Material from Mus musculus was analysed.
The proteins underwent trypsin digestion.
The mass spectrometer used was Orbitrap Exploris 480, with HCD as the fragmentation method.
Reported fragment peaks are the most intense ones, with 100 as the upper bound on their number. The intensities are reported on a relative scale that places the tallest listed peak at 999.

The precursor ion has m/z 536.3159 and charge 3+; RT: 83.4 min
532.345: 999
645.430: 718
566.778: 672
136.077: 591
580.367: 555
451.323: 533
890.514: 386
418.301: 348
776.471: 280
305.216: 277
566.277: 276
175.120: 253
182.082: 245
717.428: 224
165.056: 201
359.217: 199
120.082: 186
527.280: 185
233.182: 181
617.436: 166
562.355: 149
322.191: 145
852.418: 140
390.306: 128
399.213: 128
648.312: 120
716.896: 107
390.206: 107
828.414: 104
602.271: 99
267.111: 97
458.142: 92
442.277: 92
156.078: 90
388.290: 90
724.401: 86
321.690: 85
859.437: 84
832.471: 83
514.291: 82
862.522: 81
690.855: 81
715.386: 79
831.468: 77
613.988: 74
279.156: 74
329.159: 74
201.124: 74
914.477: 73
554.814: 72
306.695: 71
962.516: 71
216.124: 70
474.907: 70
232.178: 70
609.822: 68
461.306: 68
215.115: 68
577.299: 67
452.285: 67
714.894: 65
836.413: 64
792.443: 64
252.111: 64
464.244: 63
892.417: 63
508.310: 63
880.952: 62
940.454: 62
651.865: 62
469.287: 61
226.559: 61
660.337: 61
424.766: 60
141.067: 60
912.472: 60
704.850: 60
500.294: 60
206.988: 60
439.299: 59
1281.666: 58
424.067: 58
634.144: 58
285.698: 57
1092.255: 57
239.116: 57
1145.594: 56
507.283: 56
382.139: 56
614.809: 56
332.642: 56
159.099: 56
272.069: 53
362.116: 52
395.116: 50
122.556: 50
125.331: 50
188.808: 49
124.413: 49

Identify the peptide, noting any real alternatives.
{"[+304.2071]-INIMNHEK[+304.2071]": "99%"}

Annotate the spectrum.
tag ion (305.216) | y3++ (359.217) | a1 (390.306) | b1 (418.301) | y1 (451.323) | b6++ (514.291) | b2 (532.345) | y2-H2O (562.355) | y2 (580.367) | a3 (617.436) | b3 (645.430) | y3 (717.428) | b4 (776.471) | y4 (831.468) | a5 (862.522) | b5 (890.514) | y5 (962.516)